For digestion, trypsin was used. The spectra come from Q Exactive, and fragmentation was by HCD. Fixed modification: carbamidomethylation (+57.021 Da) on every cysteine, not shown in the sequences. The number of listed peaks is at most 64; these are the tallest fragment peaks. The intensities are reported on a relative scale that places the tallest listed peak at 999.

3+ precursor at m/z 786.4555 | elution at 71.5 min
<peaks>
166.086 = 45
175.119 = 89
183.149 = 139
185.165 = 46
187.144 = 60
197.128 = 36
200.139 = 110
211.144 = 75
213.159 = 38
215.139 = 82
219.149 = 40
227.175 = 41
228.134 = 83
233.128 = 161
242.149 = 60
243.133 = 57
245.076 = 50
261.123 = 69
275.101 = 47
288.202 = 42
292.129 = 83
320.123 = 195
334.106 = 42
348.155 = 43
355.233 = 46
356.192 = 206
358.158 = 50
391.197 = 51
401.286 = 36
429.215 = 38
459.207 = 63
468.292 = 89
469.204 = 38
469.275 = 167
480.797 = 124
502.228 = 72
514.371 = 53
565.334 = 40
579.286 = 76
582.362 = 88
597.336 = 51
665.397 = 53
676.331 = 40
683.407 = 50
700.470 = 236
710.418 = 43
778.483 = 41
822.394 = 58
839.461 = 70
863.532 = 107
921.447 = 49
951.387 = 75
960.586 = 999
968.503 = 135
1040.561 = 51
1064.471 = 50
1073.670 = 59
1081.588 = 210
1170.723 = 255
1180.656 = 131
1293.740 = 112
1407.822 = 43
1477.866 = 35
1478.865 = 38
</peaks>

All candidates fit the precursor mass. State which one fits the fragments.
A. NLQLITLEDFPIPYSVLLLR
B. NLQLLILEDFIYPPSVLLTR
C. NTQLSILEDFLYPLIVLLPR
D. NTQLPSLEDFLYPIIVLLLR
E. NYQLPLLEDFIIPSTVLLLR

A - NLQLITLEDFPIPYSVLLLR.

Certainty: 0.99
What each peak is: [(960.586, "y8"), (1170.723, "y10"), (700.470, "y6"), (356.192, "b3"), (469.275, "b4"), (233.128, "PY-CO internal"), (183.149, "PI-CO internal"), (480.797, "y8(2+)"), (200.139, "a2"), (863.532, "y7"), (175.119, "y1"), (582.362, "b5"), (228.134, "b2"), (215.139, "IT internal"), (211.144, "PI internal"), (261.123, "PY internal"), (459.207, "TLED internal"), (242.149, "LQ internal"), (187.144, "IT-CO internal"), (1073.670, "y9"), (243.133, "LE internal"), (665.397, "b6-H2O"), (514.371, "y4"), (1040.561, "b9"), (245.076, "ED internal"), (683.407, "b6"), (358.158, "LED internal"), (185.165, "VL-CO internal"), (355.233, "LQL internal"), (348.155, "PYS internal"), (288.202, "y2"), (227.175, "LI internal"), (778.483, "b7-H2O"), (565.334, "b5-NH3"), (213.159, "VL internal"), (401.286, "y3"), (197.128, "IT-H2O internal")]